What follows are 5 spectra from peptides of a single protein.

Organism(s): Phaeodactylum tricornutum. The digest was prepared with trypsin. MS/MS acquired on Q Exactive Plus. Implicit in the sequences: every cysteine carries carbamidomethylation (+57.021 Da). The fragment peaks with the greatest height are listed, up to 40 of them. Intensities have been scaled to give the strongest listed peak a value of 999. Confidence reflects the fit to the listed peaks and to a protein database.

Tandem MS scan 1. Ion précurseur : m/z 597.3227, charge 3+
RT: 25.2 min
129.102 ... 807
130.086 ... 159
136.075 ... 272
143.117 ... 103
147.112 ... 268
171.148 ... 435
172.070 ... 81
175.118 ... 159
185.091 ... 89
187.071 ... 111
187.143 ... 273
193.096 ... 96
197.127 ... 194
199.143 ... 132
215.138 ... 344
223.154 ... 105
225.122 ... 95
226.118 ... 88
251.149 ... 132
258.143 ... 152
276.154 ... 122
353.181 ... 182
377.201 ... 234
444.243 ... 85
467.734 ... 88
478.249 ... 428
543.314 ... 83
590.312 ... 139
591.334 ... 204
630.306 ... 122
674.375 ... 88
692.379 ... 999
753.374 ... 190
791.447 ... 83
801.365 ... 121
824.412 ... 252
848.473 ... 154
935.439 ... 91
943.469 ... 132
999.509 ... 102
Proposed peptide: VVKSEVGENGVTLTTEK 0.99
Ion assignments: 147.112 = y1; 276.154 = y2; 377.201 = y3; 478.249 = y4; 591.334 = y5; 692.379 = y6; 791.447 = y7; 848.473 = y8; 199.143 = b2; 543.314 = b5; 999.509 = b10; 129.102 = y1-H2O; 130.086 = y1-NH3; 258.143 = y2-H2O; 674.375 = y6-H2O; 171.148 = a2; 172.070 = int. NG; 187.071 = int. GE; 187.143 = int. TL-CO; 197.127 = int. TL-H2O; 215.138 = int. TL; 444.243 = int. VKSE

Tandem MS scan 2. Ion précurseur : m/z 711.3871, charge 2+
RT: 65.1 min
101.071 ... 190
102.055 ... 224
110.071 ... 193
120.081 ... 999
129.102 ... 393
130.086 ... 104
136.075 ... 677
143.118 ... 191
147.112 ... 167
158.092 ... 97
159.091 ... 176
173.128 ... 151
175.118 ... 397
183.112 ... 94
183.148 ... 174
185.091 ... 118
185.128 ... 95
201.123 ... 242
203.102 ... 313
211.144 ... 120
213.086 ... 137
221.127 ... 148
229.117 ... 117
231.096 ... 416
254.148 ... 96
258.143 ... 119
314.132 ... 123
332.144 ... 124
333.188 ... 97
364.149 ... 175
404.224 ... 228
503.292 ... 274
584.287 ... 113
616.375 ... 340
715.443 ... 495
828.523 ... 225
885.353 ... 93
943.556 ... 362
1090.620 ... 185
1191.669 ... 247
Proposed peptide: TETFDIVLVATGR 0.99
Ion assignments: 175.118 = y1; 333.188 = y3; 404.224 = y4; 503.292 = y5; 616.375 = y6; 715.443 = y7; 828.523 = y8; 943.556 = y9; 1090.620 = y10; 1191.669 = y11; 231.096 = b2; 332.144 = b3; 158.092 = y1-NH3; 213.086 = b2-H2O; 314.132 = b3-H2O; 203.102 = a2; 201.123 = int. DI-CO; 229.117 = int. DI; 364.149 = int. TFD; 102.055 = immonium E; 120.081 = immonium F

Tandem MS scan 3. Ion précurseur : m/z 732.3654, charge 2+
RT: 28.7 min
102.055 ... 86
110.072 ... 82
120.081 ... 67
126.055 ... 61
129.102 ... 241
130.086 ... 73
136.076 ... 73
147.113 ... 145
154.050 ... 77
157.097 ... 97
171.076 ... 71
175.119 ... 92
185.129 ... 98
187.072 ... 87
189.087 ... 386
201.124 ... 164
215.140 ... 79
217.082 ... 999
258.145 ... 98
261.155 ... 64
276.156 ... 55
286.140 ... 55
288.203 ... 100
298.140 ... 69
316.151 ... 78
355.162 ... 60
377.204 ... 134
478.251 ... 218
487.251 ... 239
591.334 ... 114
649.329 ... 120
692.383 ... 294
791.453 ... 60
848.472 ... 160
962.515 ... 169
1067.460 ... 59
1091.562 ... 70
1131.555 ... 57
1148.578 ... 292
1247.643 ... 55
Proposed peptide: SEVGENGVTLTTEK 0.99
Ion assignments: 147.113 = y1; 276.156 = y2; 377.204 = y3; 478.251 = y4; 591.334 = y5; 692.383 = y6; 791.453 = y7; 848.472 = y8; 962.515 = y9; 1091.562 = y10; 1148.578 = y11; 1247.643 = y12; 217.082 = b2; 316.151 = b3; 129.102 = y1-H2O; 130.086 = y1-NH3; 258.145 = y2-H2O; 1131.555 = y11-NH3; 298.140 = b3-H2O; 355.162 = b4-H2O; 189.087 = a2; 157.097 = int. VG; 187.072 = int. GE; 201.124 = int. VT; 215.140 = int. TL; 286.140 = int. EVG; 102.055 = immonium E

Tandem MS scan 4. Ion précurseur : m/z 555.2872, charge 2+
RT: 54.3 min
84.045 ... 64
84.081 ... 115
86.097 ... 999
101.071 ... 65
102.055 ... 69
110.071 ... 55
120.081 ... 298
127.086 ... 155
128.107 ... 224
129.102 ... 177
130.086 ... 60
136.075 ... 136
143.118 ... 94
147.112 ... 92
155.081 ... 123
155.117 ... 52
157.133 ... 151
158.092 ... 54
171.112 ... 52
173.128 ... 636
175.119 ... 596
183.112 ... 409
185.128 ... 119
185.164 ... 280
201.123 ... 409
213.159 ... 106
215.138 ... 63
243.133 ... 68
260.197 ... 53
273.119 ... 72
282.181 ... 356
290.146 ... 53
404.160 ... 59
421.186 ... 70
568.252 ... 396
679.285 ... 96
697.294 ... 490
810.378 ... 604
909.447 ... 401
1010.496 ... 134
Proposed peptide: VTVIEFMDR 0.99
Ion assignments: 175.119 = y1; 290.146 = y2; 421.186 = y3; 568.252 = y4; 697.294 = y5; 810.378 = y6; 909.447 = y7; 1010.496 = y8; 201.123 = b2; 158.092 = y1-NH3; 273.119 = y2-NH3; 404.160 = y3-NH3; 679.285 = y5-H2O; 183.112 = b2-H2O; 282.181 = b3-H2O; 173.128 = a2; 185.164 = int. VI-CO; 213.159 = int. VI; 215.138 = int. IE-CO; 243.133 = int. IE; 84.045 = immonium E-H2O; 86.097 = immonium L/I; 102.055 = immonium E; 120.081 = immonium F

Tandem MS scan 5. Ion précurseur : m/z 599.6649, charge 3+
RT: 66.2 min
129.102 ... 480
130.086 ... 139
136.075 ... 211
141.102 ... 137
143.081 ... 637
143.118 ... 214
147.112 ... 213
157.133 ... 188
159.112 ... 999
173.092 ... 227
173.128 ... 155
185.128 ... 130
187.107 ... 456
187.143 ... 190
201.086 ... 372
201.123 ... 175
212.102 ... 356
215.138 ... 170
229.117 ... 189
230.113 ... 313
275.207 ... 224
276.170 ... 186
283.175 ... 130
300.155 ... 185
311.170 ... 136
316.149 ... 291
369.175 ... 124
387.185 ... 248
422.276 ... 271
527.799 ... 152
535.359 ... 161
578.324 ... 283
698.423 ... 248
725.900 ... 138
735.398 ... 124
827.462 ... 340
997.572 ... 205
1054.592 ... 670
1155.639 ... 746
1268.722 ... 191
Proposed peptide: AASVEALTGGIEYLFKK 0.99
Ion assignments: 147.112 = y1; 275.207 = y2; 422.276 = y3; 535.359 = y4; 698.423 = y5; 827.462 = y6; 997.572 = y8; 1054.592 = y9; 527.799 = y9^2; 1155.639 = y10; 578.324 = y10^2; 1268.722 = y11; 143.081 = b2; 230.113 = b3; 129.102 = y1-H2O; 130.086 = y1-NH3; 725.900 = y13-H2O^2; 212.102 = b3-H2O; 311.170 = b4-H2O; 157.133 = int. AL-CO; 159.112 = int. SV-CO; 173.092 = int. EA-CO; 185.128 = int. AL; 187.107 = int. SV; 187.143 = int. LT-CO; 201.086 = int. EA; 201.123 = int. VE-CO; 215.138 = int. LT; 229.117 = int. VE; 276.170 = int. FK; 300.155 = int. VEA; 316.149 = int. SVE; 387.185 = int. ASVE; 136.075 = immonium Y

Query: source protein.
Dihydrolipoyl dehydrogenase (DLDH, B7FVM3).

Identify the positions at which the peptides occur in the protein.
AASVEALTGGIEYLFKK (120-136), VTVIEFMDR (233-241), VVKSEVGENGVTLTTEK (271-287), SEVGENGVTLTTEK (274-287), TETFDIVLVATGR (295-307).

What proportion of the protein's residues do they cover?
56 of 500 residues; coverage 11%.